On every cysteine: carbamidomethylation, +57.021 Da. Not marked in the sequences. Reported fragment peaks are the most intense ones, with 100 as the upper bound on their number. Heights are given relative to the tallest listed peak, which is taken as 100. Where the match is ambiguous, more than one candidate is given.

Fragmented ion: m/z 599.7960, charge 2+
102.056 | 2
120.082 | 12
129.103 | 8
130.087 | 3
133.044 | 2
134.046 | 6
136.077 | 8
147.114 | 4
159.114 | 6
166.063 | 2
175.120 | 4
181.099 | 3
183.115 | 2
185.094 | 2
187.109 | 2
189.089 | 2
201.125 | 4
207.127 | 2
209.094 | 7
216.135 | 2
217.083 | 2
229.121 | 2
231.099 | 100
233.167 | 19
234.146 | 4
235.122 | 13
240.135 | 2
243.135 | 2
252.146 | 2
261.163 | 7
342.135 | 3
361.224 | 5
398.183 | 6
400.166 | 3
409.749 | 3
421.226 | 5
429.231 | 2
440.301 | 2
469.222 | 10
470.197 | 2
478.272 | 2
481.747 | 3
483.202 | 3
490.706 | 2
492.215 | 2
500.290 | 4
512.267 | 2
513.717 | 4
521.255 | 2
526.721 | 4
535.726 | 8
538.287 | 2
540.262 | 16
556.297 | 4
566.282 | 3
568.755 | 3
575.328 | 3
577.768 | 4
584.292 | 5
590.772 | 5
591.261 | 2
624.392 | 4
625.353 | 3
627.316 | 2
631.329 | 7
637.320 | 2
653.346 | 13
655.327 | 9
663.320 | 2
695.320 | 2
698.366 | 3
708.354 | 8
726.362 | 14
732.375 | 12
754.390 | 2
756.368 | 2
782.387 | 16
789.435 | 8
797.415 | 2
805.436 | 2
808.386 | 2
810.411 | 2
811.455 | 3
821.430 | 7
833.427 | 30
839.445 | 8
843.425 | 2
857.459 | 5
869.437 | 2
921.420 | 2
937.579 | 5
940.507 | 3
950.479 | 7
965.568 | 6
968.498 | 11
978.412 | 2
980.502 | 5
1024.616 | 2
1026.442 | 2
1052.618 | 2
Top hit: SVPHYAAIEPD
Probability: 99%
Mods: none; Molecular formula: C54H79N13O18; Matched intensity: 44%; Bonds covered: 8 of 10; Protein: NudC domain-containing protein 1 (NUDCD1, Q96RS6); Location: 230-240; Cleavage: one end was not made by the enzyme; Order not fixed by the main ion series: S1-V2, P3-H4
Annotation: 102.056 = immonium E; 134.046 = y1; 136.077 = immonium Y; 159.114 = a2; 187.109 = b2; 231.099 = y2; 342.135 = y3-H2O; 398.183 = internal-PHY; 421.226 = b4; 469.222 = internal-PHYA; 540.262 = internal-PHYAA; 566.282 = b5-H2O; 584.292 = b5; 637.320 = b6-H2O; 653.346 = internal-PHYAAI; 655.327 = b6; 698.366 = a7; 708.354 = b7-H2O; 726.362 = b7; 811.455 = a8; 821.430 = b8-H2O; 839.445 = b8; 950.479 = b9-H2O; 968.498 = b9

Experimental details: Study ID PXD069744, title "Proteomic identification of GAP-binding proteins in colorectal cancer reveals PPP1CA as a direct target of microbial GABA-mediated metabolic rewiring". Organism(s): Homo sapiens. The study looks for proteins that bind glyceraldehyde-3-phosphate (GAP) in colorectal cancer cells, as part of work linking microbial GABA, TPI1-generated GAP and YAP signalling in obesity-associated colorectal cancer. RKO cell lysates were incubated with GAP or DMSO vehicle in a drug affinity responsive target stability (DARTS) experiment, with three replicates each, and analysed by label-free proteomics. Recorded for this sample: strain: RKO; material: cell lysate; health: colorectal cancer; treatment: glyceraldehyde 3-phosphate. Protein digestion was performed with trypsin. How were the spectra acquired? On Orbitrap Fusion Lumos, using HCD.